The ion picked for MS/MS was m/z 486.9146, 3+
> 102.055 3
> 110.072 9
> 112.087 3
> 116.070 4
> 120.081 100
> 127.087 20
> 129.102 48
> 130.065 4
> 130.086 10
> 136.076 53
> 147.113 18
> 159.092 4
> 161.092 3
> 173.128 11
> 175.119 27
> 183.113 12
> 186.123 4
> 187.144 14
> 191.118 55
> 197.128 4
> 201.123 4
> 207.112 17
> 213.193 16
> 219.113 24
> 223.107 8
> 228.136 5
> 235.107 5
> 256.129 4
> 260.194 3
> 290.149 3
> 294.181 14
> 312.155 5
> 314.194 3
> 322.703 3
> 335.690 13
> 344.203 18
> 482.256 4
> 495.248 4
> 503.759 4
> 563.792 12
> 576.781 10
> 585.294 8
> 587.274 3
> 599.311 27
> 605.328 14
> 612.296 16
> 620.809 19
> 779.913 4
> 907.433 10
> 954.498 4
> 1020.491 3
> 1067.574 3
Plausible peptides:
1. AFAYGFDQGK[Carbamyl]RR: very low
Neutral mass: 1457.722 Da
Fragment assignments: immonium R-17 (112.09), immonium F (120.08), immonium Y (136.08), y1 (175.12), a2 (191.12), internal AY-28 (207.11), b2 (219.11), internal AY (235.11), b3 (290.15), y2-17 (314.19), y5-17^2+ (335.69), y5^2+ (344.20), y8-17^2+ (495.25), y8^2+ (503.76), y9-17^2+ (576.78), y9^2+ (585.29), y10-17^2+ (612.30), y10^2+ (620.81)

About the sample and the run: The sample derives from Dreissena polymorpha. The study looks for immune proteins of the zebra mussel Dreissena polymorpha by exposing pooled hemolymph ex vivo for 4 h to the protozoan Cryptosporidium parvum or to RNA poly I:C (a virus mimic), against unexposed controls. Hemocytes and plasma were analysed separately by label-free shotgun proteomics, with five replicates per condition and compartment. Proteins were proteolysed with trypsin. Instrument for these spectra: Q Exactive HF.